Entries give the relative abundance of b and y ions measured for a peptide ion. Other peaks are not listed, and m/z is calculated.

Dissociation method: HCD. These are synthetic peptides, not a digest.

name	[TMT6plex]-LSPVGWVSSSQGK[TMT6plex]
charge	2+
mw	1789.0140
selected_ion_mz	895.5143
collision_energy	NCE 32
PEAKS
343.254 (73%) (b1),
376.276 (17%) (y1),
430.286 (100%) (b2),
433.297 (30%) (y2),
561.356 (13%) (y3),
626.407 (23%) (b4),
648.388 (20%) (y4),
680.875 (7%) (y11 2+),
683.429 (20%) (b5),
724.391 (7%) (y12 2+),
735.420 (20%) (y5),
822.452 (67%) (y6),
869.508 (27%) (b6),
921.520 (40%) (y7),
968.577 (23%) (b7),
1055.609 (7%) (b8),
1107.600 (17%) (y8),
1142.641 (3%) (b9),
1164.621 (40%) (y9),
1229.673 (3%) (b10),
1263.689 (7%) (y10),
1357.731 (7%) (b11),
1360.742 (57%) (y11),
1447.774 (37%) (y12)
//

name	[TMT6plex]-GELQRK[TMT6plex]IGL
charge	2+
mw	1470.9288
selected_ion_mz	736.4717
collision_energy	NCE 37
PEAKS
287.192 (47%) (b1),
407.243 (13%) (b5 2+),
408.287 (3%) (y5 2+),
416.234 (86%) (b2),
472.316 (20%) (y6 2+),
528.858 (72%) (y7 2+),
529.318 (22%) (b3),
585.872 (66%) (b6 2+),
593.379 (6%) (y8 2+),
642.414 (69%) (b7 2+),
659.465 (53%) (y4),
670.924 (100%) (b8 2+),
813.478 (40%) (b5),
815.566 (12%) (y5),
943.625 (12%) (y6),
1056.709 (19%) (y7)
//

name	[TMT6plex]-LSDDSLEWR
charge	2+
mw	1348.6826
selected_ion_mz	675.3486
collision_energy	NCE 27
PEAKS
175.119 (19%) (y1),
343.254 (14%) (b1),
361.198 (100%) (y2),
430.286 (3%) (b2),
490.241 (1%) (y3),
545.313 (22%) (b3),
603.325 (1%) (y4),
660.340 (39%) (b4),
690.357 (35%) (y5),
747.372 (4%) (b5),
805.384 (15%) (y6),
860.456 (6%) (b6),
920.411 (1%) (y7),
989.499 (37%) (b7),
1007.443 (7%) (y8),
1175.578 (4%) (b8)
//

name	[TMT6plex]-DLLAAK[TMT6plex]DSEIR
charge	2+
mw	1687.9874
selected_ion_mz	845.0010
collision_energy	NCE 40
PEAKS
175.119 (48%) (y1),
288.203 (79%) (y2),
345.197 (86%) (b1),
417.246 (5%) (y3),
458.281 (45%) (b2),
488.785 (1%) (y6 2+),
504.278 (100%) (y4),
524.303 (2%) (y7 2+),
535.852 (2%) (b6 2+),
559.822 (3%) (y8 2+),
571.365 (36%) (b3),
593.366 (15%) (b7 2+),
616.364 (5%) (y9 2+),
619.305 (8%) (y5),
636.882 (3%) (b8 2+),
642.402 (26%) (b4),
672.906 (20%) (y10 2+),
701.403 (15%) (b9 2+),
713.440 (14%) (b5),
757.945 (7%) (b10 2+),
976.562 (4%) (y6),
1047.600 (9%) (y7),
1070.697 (4%) (b6),
1118.637 (14%) (y8),
1185.724 (13%) (b7),
1231.721 (8%) (y9),
1272.756 (2%) (b8),
1344.805 (11%) (y10),
1401.799 (3%) (b9),
1514.883 (5%) (b10)
//

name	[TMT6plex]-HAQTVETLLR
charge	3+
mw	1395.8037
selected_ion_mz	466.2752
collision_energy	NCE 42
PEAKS
175.119 (41%) (y1),
184.118 (19%) (b1 2+),
219.637 (7%) (b2 2+),
283.666 (28%) (b3 2+),
288.203 (12%) (y2),
334.190 (4%) (b4 2+),
367.229 (100%) (b1),
401.287 (10%) (y3),
438.266 (57%) (b2),
502.335 (31%) (y4),
566.325 (24%) (b3),
631.377 (44%) (y5),
667.372 (7%) (b4),
730.446 (14%) (y6),
831.493 (9%) (y7)
//

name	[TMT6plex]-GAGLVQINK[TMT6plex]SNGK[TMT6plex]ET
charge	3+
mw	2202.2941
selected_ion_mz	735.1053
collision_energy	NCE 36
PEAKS
287.192 (29%) (b1),
358.229 (43%) (b2),
415.250 (43%) (b3),
528.334 (100%) (b4),
611.364 (29%) (y7 2+),
627.403 (71%) (b5),
663.387 (29%) (y4),
668.385 (29%) (y8 2+),
670.427 (43%) (b9 2+),
713.943 (14%) (b10 2+),
724.927 (29%) (y9 2+),
755.461 (71%) (b6),
770.964 (14%) (b11 2+),
777.430 (29%) (y5),
788.957 (29%) (y10 2+),
838.491 (14%) (y11 2+),
864.462 (43%) (y6),
868.545 (29%) (b7)
//

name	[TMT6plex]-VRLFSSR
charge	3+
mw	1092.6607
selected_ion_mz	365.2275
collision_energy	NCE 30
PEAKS
175.095 (1%) (y3 2+),
175.119 (37%) (y1),
243.174 (46%) (b2 2+),
248.629 (5%) (y4 2+),
262.151 (16%) (y2),
299.716 (5%) (b3 2+),
329.239 (25%) (b1),
349.183 (100%) (y3),
373.250 (8%) (b4 2+),
383.222 (10%) (y6 2+),
416.766 (16%) (b5 2+),
460.282 (26%) (b6 2+),
496.251 (77%) (y4),
609.336 (33%) (y5),
765.437 (2%) (y6),
832.524 (1%) (b5)
//

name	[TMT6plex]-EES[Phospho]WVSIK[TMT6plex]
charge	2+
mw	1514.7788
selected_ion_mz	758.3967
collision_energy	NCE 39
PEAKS
359.213 (38%) (b1),
376.276 (100%) (y1),
489.360 (31%) (y2),
576.392 (58%) (y3),
675.460 (20%) (y4),
861.540 (8%) (y5)
//

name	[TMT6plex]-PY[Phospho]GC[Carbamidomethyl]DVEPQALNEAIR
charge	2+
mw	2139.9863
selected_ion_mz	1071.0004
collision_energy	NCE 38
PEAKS
175.119 (55%) (y1),
288.203 (8%) (y2),
327.223 (2%) (b1),
359.240 (33%) (y3),
488.283 (11%) (y4),
570.253 (14%) (b2),
602.326 (15%) (y5),
627.274 (9%) (b3),
715.410 (12%) (y6),
786.447 (16%) (y7),
787.305 (9%) (b4),
902.332 (66%) (b5),
914.505 (3%) (y8),
1001.400 (23%) (b6),
1011.558 (100%) (y9),
1130.443 (65%) (b7),
1140.601 (17%) (y10),
1239.669 (44%) (y11),
1354.696 (7%) (y12),
1355.554 (5%) (b9),
1426.591 (5%) (b10),
1514.727 (4%) (y13),
1571.748 (8%) (y14),
1814.778 (2%) (y15),
1966.882 (4%) (b15)
//

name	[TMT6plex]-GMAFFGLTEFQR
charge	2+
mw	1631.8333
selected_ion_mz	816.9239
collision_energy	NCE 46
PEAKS
175.119 (87%) (y1),
287.192 (78%) (b1),
303.178 (10%) (y2),
418.232 (78%) (b2),
450.246 (28%) (y3),
489.269 (95%) (b3),
579.289 (7%) (y4),
636.338 (100%) (b4),
680.336 (5%) (y5),
783.406 (34%) (b5),
793.420 (3%) (y6),
840.428 (75%) (b6),
850.442 (8%) (y7),
953.512 (13%) (b7),
997.510 (5%) (y8),
1054.559 (3%) (b8),
1144.579 (3%) (y9),
1183.602 (2%) (b9),
1215.616 (3%) (y10),
1346.656 (1%) (y11)
//

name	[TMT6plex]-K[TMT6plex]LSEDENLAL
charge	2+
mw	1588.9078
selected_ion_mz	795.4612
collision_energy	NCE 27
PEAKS
203.139 (2%) (y2),
516.310 (19%) (b5 2+),
580.832 (7%) (b6 2+),
587.428 (2%) (b1),
637.853 (43%) (b7 2+),
694.395 (88%) (b8 2+),
729.914 (100%) (b9 2+),
1031.614 (1%) (b5),
1160.656 (1%) (b6),
1274.699 (1%) (b7)
//

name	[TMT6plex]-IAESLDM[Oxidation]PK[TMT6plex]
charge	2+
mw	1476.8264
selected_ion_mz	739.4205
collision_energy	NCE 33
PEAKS
343.254 (54%) (b1),
376.276 (23%) (y1),
414.291 (23%) (b2),
473.328 (62%) (y2),
543.334 (38%) (b3),
620.364 (38%) (y3),
630.366 (15%) (b4),
743.450 (15%) (b5),
858.477 (100%) (b6),
1005.512 (8%) (b7),
1135.587 (8%) (y8)
//

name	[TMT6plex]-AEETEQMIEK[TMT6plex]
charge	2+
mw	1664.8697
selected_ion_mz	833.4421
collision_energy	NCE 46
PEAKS
301.207 (89%) (b1),
376.276 (59%) (y1),
430.250 (100%) (b2),
505.318 (31%) (y2),
559.292 (90%) (b3),
618.402 (14%) (y3),
660.340 (47%) (b4),
749.443 (8%) (y4),
789.383 (67%) (b5),
917.441 (50%) (b6),
1048.482 (7%) (b7)
//

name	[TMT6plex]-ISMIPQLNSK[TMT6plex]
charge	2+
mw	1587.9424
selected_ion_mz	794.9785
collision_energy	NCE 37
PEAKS
343.254 (28%) (b1),
376.276 (15%) (y1),
430.286 (52%) (b2),
458.277 (3%) (y6 2+),
463.308 (20%) (y2),
561.327 (96%) (b3),
577.351 (24%) (y3),
674.411 (55%) (b4),
690.435 (20%) (y4),
771.464 (1%) (b5),
818.493 (7%) (y5),
899.522 (8%) (b6),
915.546 (100%) (y6),
1012.606 (3%) (b7),
1028.630 (8%) (y7),
1126.649 (2%) (b8),
1159.671 (3%) (y8),
1246.703 (10%) (y9)
//